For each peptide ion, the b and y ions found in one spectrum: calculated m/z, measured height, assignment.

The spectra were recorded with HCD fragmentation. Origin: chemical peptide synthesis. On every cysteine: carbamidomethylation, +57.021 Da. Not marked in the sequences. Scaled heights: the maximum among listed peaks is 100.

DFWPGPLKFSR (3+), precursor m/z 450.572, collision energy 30
175.119	2	y1+
262.151	2	y2+
263.103	5	b2+
269.161	1	y4++
325.703	1	y5++
374.229	21	y6++
402.740	27	y7++
409.219	10	y3+
449.182	1	b3+
451.266	100	y8++
537.314	11	y4+
544.306	25	y9++
650.398	4	y5+
747.451	10	y6+
804.473	16	y7+
901.525	6	y8+

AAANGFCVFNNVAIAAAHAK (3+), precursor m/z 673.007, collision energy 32
143.081	26	b2+
147.113	21	y1+
214.119	12	b3+
218.150	6	y2+
328.162	7	b4+
355.209	15	y3+
376.724	5	y8++
426.246	14	y4+
497.283	20	y5+
532.251	5	b6+
568.320	54	y6+
681.404	39	y7+
752.441	100	y8+
791.350	9	b8+
845.430	5	y16++
851.510	12	y9+
902.452	5	y17++
938.419	9	b9+
965.553	8	y10+
1079.596	9	y11+
1226.664	11	y12+

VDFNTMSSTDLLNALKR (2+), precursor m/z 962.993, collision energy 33
175.119	34	y1+
215.103	18	b2+
303.214	14	y2+
362.171	13	b3+
416.298	13	y3+
476.214	12	b4+
487.335	13	y4+
565.830	2	y10++
577.262	18	b5+
601.378	29	y5+
609.346	5	y11++
674.866	5	y12++
708.302	5	b6+
714.462	24	y6+
725.390	11	y13++
782.412	10	y14++
795.334	2	b7+
827.546	40	y7+
855.946	18	y15++
882.366	1	b8+
913.459	5	y16++
942.573	24	y8+
1043.621	31	y9+
1098.441	2	b10+
1130.653	48	y10+
1217.685	100	y11+
1348.725	51	y12+
1449.773	24	y13+
1509.689	1	b14+
1563.816	8	y14+
1710.884	1	y15+

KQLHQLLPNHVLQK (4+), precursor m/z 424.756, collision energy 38
147.113	100	y1+
254.156	34	b4++
257.161	37	b2+
275.171	22	y2+
312.695	14	y5++
318.185	33	b5++
369.716	3	y6++
370.245	8	b3+
374.727	23	b6++
388.255	42	y3+
403.900	3	b10+++
418.243	24	y7++
431.269	17	b7++
487.324	27	y4+
507.304	37	b4+
536.817	5	b9++
624.383	14	y5+
635.362	16	b5+
738.426	14	y6+
748.446	13	b6+
835.478	21	y7+
861.531	18	b7+
1072.626	3	b9+

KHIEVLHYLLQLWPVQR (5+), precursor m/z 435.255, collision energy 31
175.119	13	y1+
250.153	16	y4++
266.161	3	b2+
303.178	9	y2+
402.246	15	y3+
429.253	15	b7++
499.299	100	y4+
510.785	27	b8++
567.327	39	b9++
623.869	21	b10++
687.898	8	b11++
720.440	4	b6+
857.499	5	b7+
1020.562	1	b8+
1133.647	1	b9+

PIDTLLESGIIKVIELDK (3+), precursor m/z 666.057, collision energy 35
147.113	43	y1+
211.144	71	b2+
262.140	37	y2+
326.171	71	b3+
375.224	24	y3+
422.761	11	y7++
427.219	28	b4+
479.303	9	y8++
504.266	25	y4+
540.303	23	b5+
564.355	7	y10++
607.871	25	y11++
617.350	32	y5+
653.387	10	b6+
672.393	30	y12++
690.411	7	b13++
716.419	42	y6+
728.935	50	y13++
782.429	7	b7+
785.477	27	y14++
836.001	24	y15++
844.514	44	y7+
893.514	100	y16++
926.483	15	b9+
950.056	31	y17++
957.598	41	y8+
1039.567	8	b10+
1070.682	6	y9+
1127.703	14	y10+
1152.651	5	b11+
1214.735	35	y11+
1343.778	24	y12+

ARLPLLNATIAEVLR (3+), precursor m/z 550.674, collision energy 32
175.119	8	y1+
219.645	2	b4++
276.187	2	b5++
288.203	4	y2+
294.179	1	y5++
332.729	4	b6++
341.230	7	b3+
350.721	2	y6++
387.271	12	y3+
389.750	11	b7++
425.269	11	b8++
438.282	2	b4+
475.793	6	b9++
516.314	28	y4+
532.335	1	b10++
551.366	46	b5+
567.853	1	b11++
587.351	100	y5+
664.450	33	b6+
700.435	51	y6+
778.493	25	b7+
801.483	34	y7+
849.531	13	b8+
872.520	12	y8+
950.578	12	b9+
986.563	8	y9+
1063.662	1	b10+

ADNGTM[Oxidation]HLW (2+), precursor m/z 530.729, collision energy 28
187.071	48	b2+
205.097	100	y1+
301.114	8	b3+
318.181	12	y2+
428.685	23	b8++
437.697	28	y7++
455.240	21	y3+
495.211	8	y8++
602.276	31	y4+
703.323	19	y5+
760.345	55	y6+
856.362	21	b8+
874.388	49	y7+
989.415	12	y8+

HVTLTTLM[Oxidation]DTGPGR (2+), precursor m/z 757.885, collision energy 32
237.135	100	b2+
338.182	11	b3+
386.215	5	y4+
451.266	7	b4+
487.262	35	y5+
552.314	5	b5+
602.289	5	y6+
749.325	8	y7+
963.456	12	y9+
1028.508	6	b9+
1064.504	21	y10+
1177.588	11	y11+
1278.636	76	y12+
1377.704	15	y13+

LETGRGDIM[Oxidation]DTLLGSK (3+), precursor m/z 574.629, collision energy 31
147.113	22	y1+
234.145	15	y2+
243.134	63	b2+
291.166	34	y3+
344.182	2	b3+
365.180	2	b7++
404.250	23	y4+
440.726	2	y8++
497.268	3	y9++
517.334	14	y5+
583.292	3	y11++
603.277	3	b11++
614.326	4	b6+
618.382	13	y6+
661.343	5	y12++
689.853	13	y13++
729.353	18	b7+
733.409	21	y7+
740.377	100	y14++
788.388	3	b15++
804.898	33	y15++
842.437	6	b8+
880.444	4	y8+